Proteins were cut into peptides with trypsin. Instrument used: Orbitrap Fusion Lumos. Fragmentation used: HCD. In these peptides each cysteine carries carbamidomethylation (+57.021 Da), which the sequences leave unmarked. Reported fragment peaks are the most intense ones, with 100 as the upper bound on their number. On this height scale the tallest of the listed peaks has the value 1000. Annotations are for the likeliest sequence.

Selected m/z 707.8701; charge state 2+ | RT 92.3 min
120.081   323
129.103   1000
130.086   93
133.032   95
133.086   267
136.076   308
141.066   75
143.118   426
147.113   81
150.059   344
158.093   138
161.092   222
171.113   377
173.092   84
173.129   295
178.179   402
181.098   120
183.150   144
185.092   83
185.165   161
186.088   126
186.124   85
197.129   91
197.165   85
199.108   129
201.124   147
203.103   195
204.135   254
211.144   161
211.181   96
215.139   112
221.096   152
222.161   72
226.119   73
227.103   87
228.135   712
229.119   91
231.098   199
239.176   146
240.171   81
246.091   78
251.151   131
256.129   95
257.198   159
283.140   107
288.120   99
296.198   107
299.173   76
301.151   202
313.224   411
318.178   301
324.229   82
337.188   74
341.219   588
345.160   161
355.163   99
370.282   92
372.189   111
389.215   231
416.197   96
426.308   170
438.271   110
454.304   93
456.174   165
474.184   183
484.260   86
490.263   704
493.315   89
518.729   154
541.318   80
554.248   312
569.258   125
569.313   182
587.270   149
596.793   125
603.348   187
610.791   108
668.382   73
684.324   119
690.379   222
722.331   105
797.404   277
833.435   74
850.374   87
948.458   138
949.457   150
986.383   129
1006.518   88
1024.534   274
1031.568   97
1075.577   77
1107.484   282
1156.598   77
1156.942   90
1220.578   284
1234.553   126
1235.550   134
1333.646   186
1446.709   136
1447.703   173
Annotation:
| m/z | ion |
|---|---|
| 161.092 | y2 |
| 231.098 | b2 |
| 288.120 | b3 |
| 474.184 | b5 |
| 587.270 | b6 |
| 684.324 | b7 |
| 797.404 | b8 |
| 1024.534 | b11 |
| 456.174 | b5-H2O |
| 569.258 | b6-H2O |
| 1006.518 | b11-H2O |
| 203.103 | a2 |
Matches:
1. TEGADIPIIGGMVAA (probable)
Molecular formula: C61H103N15O21S
Error: +5.8 ppm
Intensity explained: 12%
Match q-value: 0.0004